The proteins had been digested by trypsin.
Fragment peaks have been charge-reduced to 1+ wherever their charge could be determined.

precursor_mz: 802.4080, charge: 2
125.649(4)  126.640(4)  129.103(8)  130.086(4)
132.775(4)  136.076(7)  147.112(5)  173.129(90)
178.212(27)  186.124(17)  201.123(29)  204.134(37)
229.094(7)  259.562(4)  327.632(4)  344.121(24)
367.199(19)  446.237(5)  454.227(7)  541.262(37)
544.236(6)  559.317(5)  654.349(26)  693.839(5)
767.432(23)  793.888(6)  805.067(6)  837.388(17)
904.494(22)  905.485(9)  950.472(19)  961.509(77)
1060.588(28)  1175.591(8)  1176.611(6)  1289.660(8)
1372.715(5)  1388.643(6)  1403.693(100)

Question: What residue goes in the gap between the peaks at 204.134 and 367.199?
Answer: A residue mass of 163.063, that of tyrosine (Y), matches the observed gap of 163.065.

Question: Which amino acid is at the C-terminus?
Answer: That is lysine (K).

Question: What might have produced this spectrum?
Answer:
#1 TVNNDVGHLLSSYGK - confident

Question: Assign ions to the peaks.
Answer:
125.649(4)[n/a]  126.640(4)[n/a]  129.103(8)[y1-H2O]  130.086(4)[y1-NH3]
132.775(4)[n/a]  136.076(7)[imm. Y]  147.112(5)[y1]  173.129(90)[a2]
178.212(27)[n/a]  186.124(17)[y2-H2O]  201.123(29)[b2]  204.134(37)[y2]
229.094(7)[NN internal]  259.562(4)[n/a]  327.632(4)[n/a]  344.121(24)[NND internal]
367.199(19)[y3]  446.237(5)[n/a]  454.227(7)[y4]  541.262(37)[y5]
544.236(6)[b5]  559.317(5)[n/a]  654.349(26)[y6]  693.839(5)[y13-NH3^2+]
767.432(23)[y7]  793.888(6)[parent-NH3^2+]  805.067(6)[n/a]  837.388(17)[b8]
904.494(22)[y8]  905.485(9)[n/a]  950.472(19)[b9]  961.509(77)[y9]
1060.588(28)[y10]  1175.591(8)[y11]  1176.611(6)[n/a]  1289.660(8)[y12]
1372.715(5)[n/a]  1388.643(6)[n/a]  1403.693(100)[y13]

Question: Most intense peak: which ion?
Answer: m/z 1403.693 is y13: the last 13 residues (NNDVGHLLSSYGK), charge 1+.

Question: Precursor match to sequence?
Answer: A theoretical m/z of 802.4074 puts the error at +0.8 ppm.

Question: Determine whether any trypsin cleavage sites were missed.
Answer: It has none.